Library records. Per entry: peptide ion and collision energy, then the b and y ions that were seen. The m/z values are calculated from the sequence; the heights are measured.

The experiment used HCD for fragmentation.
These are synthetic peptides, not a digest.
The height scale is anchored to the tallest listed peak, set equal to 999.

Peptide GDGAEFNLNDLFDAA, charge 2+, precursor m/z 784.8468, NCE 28
[161.092, 513](y2+) [230.077, 91](b3+) [276.119, 187](y3+) [301.114, 99](b4+) [423.187, 101](y4+)
[430.157, 256](b5+) [577.225, 184](b6+) [691.268, 90](b7+) [804.352, 249](b8+) [918.395, 125](b9+)
[1033.422, 999](b10+) [1146.506, 549](b11+) [1293.575, 78](b12+) [1408.602, 336](b13+)

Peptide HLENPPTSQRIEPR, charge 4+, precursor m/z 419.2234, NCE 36
[175.119, 218](y1+) [251.150, 566](b2+) [272.172, 999](y2+) [361.868, 16](y9+++) [380.193, 125](b3+)
[395.198, 13](b7++) [401.214, 26](y3+) [443.249, 94](y7++) [493.773, 169](y8++) [494.236, 324](b4+)
[514.298, 59](y4+) [542.299, 503](y9++) [590.825, 20](y10++)

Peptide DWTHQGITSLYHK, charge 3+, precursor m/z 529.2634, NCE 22
[147.113, 50](y1+) [280.663, 9](y4++) [284.172, 29](y2+) [302.114, 244](b2+) [324.179, 87](y5++)
[363.154, 49](b6++) [374.703, 308](y6++) [403.161, 27](b3+) [419.696, 135](b7++) [431.245, 23](y7++)
[447.235, 134](y3+) [459.756, 25](y8++) [470.220, 167](b8++) [513.736, 22](b9++) [523.785, 34](y9++)
[540.220, 25](b4+) [560.319, 106](y4+) [570.278, 18](b10++) [592.315, 165](y10++) [642.838, 999](y11++)
[647.351, 252](y5+) [668.279, 15](b5+) [720.339, 75](b12++) [725.300, 181](b6+) [735.878, 9](y12++)
[748.399, 425](y6+) [838.384, 152](b7+) [918.504, 16](y8+) [939.432, 18](b8+) [1026.464, 13](b9+)
[1046.563, 13](y9+)

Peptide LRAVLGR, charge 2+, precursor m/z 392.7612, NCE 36
[175.119, 395](y1+) [232.140, 116](y2+) [270.192, 148](b2+) [336.219, 133](y6++) [341.230, 127](b3+)
[345.224, 197](y3+) [440.298, 341](b4+) [444.293, 245](y4+) [515.330, 999](y5+) [553.382, 150](b5+)
[610.404, 134](b6+)

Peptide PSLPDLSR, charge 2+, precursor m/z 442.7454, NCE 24
[185.092, 255](b2+) [350.703, 57](y6++) [700.399, 416](y6+) [710.372, 32](b7+) [787.431, 999](y7+)

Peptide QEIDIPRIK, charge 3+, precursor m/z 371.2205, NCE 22
[147.113, 35](y1+) [257.179, 341](y4++) [258.108, 35](b2+) [260.197, 9](y2+) [313.721, 696](y5++)
[371.235, 858](y6++) [416.298, 37](y3+) [426.732, 4](b7++) [427.777, 603](y7++) [486.219, 55](b4+)
[492.298, 61](y8++) [513.351, 999](y4+) [599.304, 3](b5+) [626.435, 84](y5+) [741.462, 101](y6+)
[854.546, 3](y7+)

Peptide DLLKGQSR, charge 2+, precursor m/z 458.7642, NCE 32
[175.119, 827](y1+) [229.118, 548](b2+) [288.167, 146](y5++) [344.709, 210](y6++) [447.231, 900](y4+)
[575.326, 999](y5+) [688.410, 596](y6+)

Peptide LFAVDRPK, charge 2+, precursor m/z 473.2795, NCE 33
[147.113, 170](y1+) [244.166, 70](y2+) [261.160, 313](b2+) [307.685, 19](y5++) [332.197, 108](b3+)
[343.203, 71](y6++) [400.267, 93](y3+) [416.737, 205](y7++) [515.294, 212](y4+) [546.292, 22](b5+)
[614.362, 305](y5+) [685.399, 999](y6+) [702.393, 22](b6+) [832.468, 226](y7+)